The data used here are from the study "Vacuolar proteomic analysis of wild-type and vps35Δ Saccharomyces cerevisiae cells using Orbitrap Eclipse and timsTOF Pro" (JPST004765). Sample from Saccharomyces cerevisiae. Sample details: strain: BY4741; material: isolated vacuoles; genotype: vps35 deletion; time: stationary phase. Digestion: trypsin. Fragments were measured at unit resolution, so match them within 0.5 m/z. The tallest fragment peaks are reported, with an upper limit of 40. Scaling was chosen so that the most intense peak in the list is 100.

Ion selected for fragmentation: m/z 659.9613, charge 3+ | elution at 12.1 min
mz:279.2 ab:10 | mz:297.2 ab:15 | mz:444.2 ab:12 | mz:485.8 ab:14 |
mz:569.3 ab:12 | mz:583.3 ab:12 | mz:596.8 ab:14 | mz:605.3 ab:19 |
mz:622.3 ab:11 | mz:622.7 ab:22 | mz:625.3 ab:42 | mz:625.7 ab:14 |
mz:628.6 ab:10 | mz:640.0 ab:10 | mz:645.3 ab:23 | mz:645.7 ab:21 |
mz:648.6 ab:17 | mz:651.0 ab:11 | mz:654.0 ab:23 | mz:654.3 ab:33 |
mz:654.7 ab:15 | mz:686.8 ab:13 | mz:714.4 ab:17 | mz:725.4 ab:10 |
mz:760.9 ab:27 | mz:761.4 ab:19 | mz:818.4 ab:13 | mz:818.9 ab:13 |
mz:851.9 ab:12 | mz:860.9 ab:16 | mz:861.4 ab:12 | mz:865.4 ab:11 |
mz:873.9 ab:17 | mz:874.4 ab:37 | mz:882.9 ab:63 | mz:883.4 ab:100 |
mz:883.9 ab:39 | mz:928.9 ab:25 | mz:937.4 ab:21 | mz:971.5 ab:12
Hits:
- NVEDAQLDVEQGVGHTDK + an aluminium ion in place of three protons (+23.958 Da) (site open) [40%]
Annotated peaks: 279.2 = y5^2+, 485.8 = y9^2+, 725.4 = y13^2+, 760.9 = y14^2+, 818.4 = y15^2+, 882.9 = y16^2+, 569.3 = b10^2+, 654.3 = parent-18^3+